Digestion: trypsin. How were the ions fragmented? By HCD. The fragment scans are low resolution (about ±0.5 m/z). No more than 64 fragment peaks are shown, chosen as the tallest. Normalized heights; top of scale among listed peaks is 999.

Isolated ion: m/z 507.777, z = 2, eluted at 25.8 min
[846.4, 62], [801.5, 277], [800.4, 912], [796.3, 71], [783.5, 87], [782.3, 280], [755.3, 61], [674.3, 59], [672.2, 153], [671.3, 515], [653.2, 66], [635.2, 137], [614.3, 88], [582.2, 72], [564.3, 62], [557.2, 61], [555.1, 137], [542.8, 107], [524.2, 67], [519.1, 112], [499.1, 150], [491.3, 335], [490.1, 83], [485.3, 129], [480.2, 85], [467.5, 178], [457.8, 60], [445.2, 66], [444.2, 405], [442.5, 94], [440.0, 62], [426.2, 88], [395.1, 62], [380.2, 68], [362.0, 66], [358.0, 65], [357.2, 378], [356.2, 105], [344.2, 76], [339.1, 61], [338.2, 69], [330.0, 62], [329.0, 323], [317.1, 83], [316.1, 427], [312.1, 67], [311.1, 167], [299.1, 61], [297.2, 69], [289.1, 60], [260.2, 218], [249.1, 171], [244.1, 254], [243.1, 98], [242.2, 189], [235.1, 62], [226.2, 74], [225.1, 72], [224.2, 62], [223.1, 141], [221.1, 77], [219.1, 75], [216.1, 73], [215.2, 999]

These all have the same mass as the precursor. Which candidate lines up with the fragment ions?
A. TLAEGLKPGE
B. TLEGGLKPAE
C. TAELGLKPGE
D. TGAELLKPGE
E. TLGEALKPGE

Answer: B
Match counts for b and y ions: 4 for A, 11 for B, 2 for C, 3 for D and 5 for E.

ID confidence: 99%
Fragment annotation:
215.2,b(2)
800.4,y(8)
671.3,y(7)
316.1,y(3) or a(3)
444.2,y(4)
782.3,y(8)-H2O
801.5,y(8) isotope
672.2,y(7) isotope
499.1,parent-H2O^2+
426.2,y(4)-H2O
614.3,y(6)
783.5,y(8)-H2O isotope
344.2,b(3)
219.1,y(2)
796.3,b(8)
445.2,y(4) isotope
653.2,y(7)-H2O
440.0,b(5)-H2O
557.2,y(5)